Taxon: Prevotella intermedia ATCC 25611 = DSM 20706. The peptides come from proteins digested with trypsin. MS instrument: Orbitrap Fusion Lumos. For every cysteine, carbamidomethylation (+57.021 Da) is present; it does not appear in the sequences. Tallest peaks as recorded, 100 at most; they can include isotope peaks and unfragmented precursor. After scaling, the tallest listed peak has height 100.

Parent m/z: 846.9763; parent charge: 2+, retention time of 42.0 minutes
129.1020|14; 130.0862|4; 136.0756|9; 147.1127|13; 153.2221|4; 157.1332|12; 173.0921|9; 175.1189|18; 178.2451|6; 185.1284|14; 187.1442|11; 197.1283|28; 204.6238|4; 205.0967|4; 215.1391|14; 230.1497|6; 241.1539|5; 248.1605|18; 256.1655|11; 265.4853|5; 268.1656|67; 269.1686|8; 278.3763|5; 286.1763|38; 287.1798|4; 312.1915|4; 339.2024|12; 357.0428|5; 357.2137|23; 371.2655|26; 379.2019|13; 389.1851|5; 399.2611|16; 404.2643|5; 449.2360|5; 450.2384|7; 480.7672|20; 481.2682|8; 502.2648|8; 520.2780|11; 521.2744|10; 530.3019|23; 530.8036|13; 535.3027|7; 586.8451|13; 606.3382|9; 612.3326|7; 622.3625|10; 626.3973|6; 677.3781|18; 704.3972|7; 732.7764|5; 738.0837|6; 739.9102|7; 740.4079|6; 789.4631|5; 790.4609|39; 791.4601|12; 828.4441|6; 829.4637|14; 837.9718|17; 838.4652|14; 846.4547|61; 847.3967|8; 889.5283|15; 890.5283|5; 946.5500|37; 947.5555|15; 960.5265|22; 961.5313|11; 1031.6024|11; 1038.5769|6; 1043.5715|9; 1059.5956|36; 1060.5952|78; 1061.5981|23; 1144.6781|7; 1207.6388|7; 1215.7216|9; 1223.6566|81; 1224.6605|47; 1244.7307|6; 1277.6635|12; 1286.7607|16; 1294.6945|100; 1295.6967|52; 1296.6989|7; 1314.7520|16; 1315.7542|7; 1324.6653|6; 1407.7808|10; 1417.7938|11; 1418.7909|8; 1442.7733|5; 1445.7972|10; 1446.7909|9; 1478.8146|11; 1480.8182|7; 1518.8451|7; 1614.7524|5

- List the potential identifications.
  ITAIAYNGVLAAMTKR
Posterior probability: 99%

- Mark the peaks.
  Y immonium at 136.0756, internal AI-CO at 157.1332, internal TA at 173.0921, y1+ at 175.1189, internal AI at 185.1284, a2+ at 187.1442, b2-H2O+ at 197.1283, b2+ at 215.1391, internal TK at 230.1497, internal AIA at 256.1655, b3-H2O+ at 268.1656, b3-H2O+ M+1 at 269.1686, b3+ at 286.1763, b3+ M+1 at 287.1798, internal TAIA at 357.2137, a4+ at 371.2655, b4+ at 399.2611, y3+ at 404.2643, y4+ at 535.3027, y5+ at 606.3382, y11++ at 612.3326, y6+ at 677.3781, y13++ at 704.3972, y14++ at 739.9102, y14++ M+1 at 740.4079, y7+ at 790.4609, y7+ M+1 at 791.4601, precursor-H2O++ at 837.9718, y8+ at 889.5283, y8+ M+1 at 890.5283, y9+ at 946.5500, y9+ M+1 at 947.5555, y10-NH3+ at 1043.5715, y10+ at 1060.5952, y10+ M+1 at 1061.5981, y11+ at 1223.6566, y11+ M+1 at 1224.6605, y12-NH3+ at 1277.6635, y12+ at 1294.6945, y12+ M+1 at 1295.6967, y12+ M+2 at 1296.6989, y13+ at 1407.7808, y14+ at 1478.8146, b15+ at 1518.8451